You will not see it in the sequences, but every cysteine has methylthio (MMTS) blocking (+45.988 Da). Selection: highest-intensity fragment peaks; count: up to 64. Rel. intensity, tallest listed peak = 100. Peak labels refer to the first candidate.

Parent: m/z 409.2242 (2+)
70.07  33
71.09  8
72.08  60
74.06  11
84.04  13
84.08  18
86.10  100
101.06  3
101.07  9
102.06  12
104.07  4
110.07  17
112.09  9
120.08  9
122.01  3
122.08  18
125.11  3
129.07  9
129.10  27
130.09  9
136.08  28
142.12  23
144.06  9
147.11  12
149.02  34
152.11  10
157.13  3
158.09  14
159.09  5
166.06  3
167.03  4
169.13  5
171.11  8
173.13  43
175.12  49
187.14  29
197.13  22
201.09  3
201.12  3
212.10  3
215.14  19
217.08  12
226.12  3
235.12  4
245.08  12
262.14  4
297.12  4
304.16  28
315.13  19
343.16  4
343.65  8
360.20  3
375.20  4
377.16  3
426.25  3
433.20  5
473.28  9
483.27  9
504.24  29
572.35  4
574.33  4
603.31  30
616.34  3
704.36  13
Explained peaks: 175.12 = y1 +R | 304.16 = y2 +E | 433.20 = y3 +E | 504.24 = y4 +A | 603.31 = y5 +V | 704.36 = y6 +T | 215.14 = b2 +LT | 158.09 = y1-NH3 | 197.13 = b2-H2O | 187.14 = a2 | 171.11 = int. VA | 173.13 = int. TV-CO | 201.09 = int. AE | 201.12 = int. TV | 72.08 = imm(V) | 74.06 = imm(T) | 84.04 = imm(E-H2O) | 86.10 = imm(L/I) | 102.06 = imm(E) | 112.09 = imm(R-NH3)
Assignment: LTVAEER (99%)
Modifications: none
Mass error: -0.3 ppm
Explained intensity: 54%
Cleavages seen: 6 of 6
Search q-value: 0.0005
Protein match: Small ribosomal subunit protein eS4, Y isoform 1 (RPS4Y1, P22090)
Observed mass: 816.434 Da
Residues the ladder does not order: none

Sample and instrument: In terms of species, the sample is from Homo sapiens. Conditions of this sample: strain: MV4-11; material: nuclear extract of leukemia cells; treatment: anti-BRD4 pull-down; extract: BRD4 immunopurification, on-bead digest. For digestion, trypsin was used. The measurements used Q Exactive as the mass spectrometer and HCD for fragmentation.